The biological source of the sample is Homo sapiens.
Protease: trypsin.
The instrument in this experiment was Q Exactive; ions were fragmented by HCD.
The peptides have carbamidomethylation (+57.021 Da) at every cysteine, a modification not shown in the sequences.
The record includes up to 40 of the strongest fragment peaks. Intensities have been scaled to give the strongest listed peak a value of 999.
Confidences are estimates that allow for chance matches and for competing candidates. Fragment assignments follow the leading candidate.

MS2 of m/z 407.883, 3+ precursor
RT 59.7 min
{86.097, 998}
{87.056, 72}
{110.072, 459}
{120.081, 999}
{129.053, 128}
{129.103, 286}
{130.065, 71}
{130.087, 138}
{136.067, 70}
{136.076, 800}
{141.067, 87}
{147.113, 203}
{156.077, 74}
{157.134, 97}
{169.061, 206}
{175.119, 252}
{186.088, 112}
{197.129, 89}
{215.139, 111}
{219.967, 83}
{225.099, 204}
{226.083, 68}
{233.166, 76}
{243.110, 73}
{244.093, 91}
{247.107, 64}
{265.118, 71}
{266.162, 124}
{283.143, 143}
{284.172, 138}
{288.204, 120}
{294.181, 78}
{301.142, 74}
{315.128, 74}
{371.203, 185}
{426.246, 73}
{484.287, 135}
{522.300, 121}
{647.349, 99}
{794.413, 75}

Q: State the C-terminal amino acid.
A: It is lysine (K).

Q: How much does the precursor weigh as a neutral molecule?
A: Neutral mass = 3 × (m/z − 1.00728) = 1220.627 Da.

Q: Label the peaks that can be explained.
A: 147.113 (y1+ +K) | 284.172 (y2+ +H) | 371.203 (y3+ +S) | 484.287 (y4+ +L) | 647.349 (y5+ +Y) | 794.413 (y6+ +F) | 186.088 (b2+ +AN) | 315.128 (b3+ +E) | 129.103 (y1-H2O+) | 130.087 (y1-NH3+) | 266.162 (y2-H2O+) | 169.061 (b2-NH3+) | 225.099 (int(SH)) | 226.083 (int(NE-H2O)) | 244.093 (int(NE)) | 86.097 (L/I immonium) | 87.056 (N immonium) | 110.072 (H immonium) | 120.081 (F immonium) | 136.076 (Y immonium)

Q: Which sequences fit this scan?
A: ANELFYLSHK
Confidence in the match: 99%

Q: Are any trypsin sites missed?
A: None present.